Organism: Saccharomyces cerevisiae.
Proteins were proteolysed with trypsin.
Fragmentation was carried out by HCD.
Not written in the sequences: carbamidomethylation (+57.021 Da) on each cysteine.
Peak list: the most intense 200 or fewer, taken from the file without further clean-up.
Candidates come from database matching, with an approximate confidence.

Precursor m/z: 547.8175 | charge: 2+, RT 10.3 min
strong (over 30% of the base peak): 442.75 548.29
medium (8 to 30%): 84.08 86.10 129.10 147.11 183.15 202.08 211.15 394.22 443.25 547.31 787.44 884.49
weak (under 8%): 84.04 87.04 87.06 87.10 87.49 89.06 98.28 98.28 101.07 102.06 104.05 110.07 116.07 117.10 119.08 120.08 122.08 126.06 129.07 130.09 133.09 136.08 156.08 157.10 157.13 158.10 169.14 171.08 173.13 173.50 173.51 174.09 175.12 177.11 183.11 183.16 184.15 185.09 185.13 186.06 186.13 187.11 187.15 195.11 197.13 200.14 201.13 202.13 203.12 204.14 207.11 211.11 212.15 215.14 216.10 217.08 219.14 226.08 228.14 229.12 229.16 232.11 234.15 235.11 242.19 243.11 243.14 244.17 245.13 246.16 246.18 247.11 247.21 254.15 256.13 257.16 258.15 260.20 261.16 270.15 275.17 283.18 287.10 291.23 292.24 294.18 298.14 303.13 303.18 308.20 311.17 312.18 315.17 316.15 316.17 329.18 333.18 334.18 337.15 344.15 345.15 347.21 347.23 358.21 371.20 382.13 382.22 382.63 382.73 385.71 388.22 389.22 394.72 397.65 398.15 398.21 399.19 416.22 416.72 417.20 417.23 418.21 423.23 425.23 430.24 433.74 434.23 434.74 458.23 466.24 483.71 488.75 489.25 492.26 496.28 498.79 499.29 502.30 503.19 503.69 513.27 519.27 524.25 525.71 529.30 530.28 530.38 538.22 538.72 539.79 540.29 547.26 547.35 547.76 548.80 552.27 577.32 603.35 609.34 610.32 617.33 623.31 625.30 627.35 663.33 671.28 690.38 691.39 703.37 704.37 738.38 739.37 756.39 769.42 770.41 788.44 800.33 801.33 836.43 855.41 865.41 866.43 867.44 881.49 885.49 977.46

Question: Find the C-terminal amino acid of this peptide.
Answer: Lysine (K).

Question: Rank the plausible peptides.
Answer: PLPPSTLNQK
P(correct): 99%

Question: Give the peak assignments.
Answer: 147.11 [y1]; 275.17 [y2]; 389.22 [y3]; 502.30 [y4]; 603.35 [y5]; 690.38 [y6]; 787.44 [y7]; 394.22 [y7²⁺]; 884.49 [y8]; 442.75 [y8²⁺]; 499.29 [y9²⁺]; 211.15 [b2]; 308.20 [b3]; 129.10 [y1-H2O]; 130.09 [y1-NH3]; 257.16 [y2-H2O]; 258.15 [y2-NH3]; 769.42 [y7-H2O]; 770.41 [y7-NH3]; 385.71 [y7-NH3²⁺]; 433.74 [y8-H2O²⁺]; 434.23 [y8-NH3²⁺]; 183.15 [a2]; 157.10 [int PS-CO]; 185.09 [int PS]; 187.15 [int TL-CO]; 195.11 [int PP]; 197.13 [int TL-H2O]; 200.14 [int LN-CO]; 215.14 [int TL]; 228.14 [int LN]; 243.11 [int NQ]; 311.17 [int TLN-H2O]; 329.18 [int TLN]; 416.22 [int STLN]; 496.28 [int PPSTL]; 513.27 [int PSTLN]; 610.32 [int PPSTLN]; 84.04 [imm Q-NH3]; 84.08 [imm K-NH3]; 86.10 [imm L/I]; 87.06 [imm N]; 101.07 [imm Q]; 87.10 [imm L/I iso1]; 184.15 [a2 iso1]; 212.15 [b2 iso1]; 312.18 [int TLN-H2O iso1]; 394.72 [y7²⁺ iso1]; 434.74 [y8-NH3²⁺ iso1]; 443.25 [y8²⁺ iso1]; 691.39 [y6 iso1]; 788.44 [y7 iso1]; 885.49 [y8 iso1]

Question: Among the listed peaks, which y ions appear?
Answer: y1, y2, y3, y4, y5, y6, y7, y8 and y9.

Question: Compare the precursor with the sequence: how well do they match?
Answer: The computed m/z is 547.8139; the error is therefore +6.7 ppm.